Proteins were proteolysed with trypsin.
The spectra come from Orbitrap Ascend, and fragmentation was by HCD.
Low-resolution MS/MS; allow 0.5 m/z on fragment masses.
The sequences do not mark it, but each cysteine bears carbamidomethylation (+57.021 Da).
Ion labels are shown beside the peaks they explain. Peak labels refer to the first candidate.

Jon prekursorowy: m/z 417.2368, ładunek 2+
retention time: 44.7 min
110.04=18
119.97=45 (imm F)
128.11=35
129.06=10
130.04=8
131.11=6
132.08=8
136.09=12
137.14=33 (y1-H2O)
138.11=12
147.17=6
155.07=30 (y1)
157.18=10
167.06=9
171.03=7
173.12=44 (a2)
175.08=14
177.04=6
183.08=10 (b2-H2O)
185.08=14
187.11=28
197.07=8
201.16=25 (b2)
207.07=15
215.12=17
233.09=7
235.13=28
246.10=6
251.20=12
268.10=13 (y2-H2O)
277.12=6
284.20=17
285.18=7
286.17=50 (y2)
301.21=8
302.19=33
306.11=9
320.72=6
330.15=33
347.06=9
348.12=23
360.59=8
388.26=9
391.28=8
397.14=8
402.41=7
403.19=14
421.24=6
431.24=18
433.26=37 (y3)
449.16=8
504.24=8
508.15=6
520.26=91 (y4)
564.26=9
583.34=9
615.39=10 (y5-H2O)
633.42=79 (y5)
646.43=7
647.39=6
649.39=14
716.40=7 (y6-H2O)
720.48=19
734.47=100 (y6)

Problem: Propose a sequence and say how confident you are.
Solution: VTISFMK[Label:13C(6)15N(2)] 0.99

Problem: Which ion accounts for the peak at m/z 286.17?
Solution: The peak at m/z 286.17 comes from y2, that is, the last 2 residues (MK), charge 1+.

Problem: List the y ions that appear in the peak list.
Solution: y1, y2, y3, y4, y5 and y6.